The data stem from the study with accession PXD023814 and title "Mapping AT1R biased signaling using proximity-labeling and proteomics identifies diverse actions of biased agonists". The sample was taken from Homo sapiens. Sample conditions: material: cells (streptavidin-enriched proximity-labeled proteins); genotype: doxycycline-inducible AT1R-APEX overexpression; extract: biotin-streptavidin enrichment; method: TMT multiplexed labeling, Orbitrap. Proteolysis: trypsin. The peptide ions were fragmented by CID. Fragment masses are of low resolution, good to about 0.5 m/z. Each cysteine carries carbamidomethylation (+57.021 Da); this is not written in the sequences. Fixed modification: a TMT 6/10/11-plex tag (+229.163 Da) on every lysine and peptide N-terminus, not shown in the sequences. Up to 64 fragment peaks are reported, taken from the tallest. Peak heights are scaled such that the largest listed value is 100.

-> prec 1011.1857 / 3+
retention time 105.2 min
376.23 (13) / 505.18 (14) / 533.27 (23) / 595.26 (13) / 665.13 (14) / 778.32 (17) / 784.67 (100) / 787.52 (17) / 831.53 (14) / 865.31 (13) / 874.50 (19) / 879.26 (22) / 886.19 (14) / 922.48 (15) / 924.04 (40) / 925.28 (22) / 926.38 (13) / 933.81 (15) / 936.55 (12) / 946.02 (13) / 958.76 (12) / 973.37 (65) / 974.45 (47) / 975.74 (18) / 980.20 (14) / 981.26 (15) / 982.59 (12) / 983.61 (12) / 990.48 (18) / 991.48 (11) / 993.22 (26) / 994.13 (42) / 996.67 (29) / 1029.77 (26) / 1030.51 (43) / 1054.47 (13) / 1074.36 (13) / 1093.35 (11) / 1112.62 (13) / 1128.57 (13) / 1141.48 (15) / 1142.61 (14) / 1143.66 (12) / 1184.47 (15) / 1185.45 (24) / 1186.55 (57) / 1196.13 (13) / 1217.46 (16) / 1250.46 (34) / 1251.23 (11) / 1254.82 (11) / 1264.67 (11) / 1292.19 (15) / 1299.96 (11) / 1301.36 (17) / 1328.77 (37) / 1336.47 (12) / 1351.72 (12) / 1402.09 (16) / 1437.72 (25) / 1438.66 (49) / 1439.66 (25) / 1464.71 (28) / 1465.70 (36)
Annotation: 533.27 y4; 874.50 y7; 973.37 y8; 784.67 y13 2+; 1054.47 y17 2+; 1184.47 y19 2+; 1299.96 y21 2+; 505.18 b3; 665.13 b4; 778.32 b5; 1186.55 b8; 1464.71 b10; 1250.46 b19 2+; 1336.47 b21 2+; 1185.45 y10 or b18 2+; 974.45 y8 M+1
Leading candidate: FGACLFTCYDLLRPDVVLETAWR - confident
Elemental formula: C136[13C]4H212N33[15N]O37S2
Calculated mass: 3030.5299 Da
Error: +1.8 ppm
Explained intensity: 35%
Bond coverage: 11 of 22
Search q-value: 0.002
Protein match: Clathrin heavy chain 1 (CLTC, Q00610)
Protein positions: 1566-1588
Protein's organism: Homo sapiens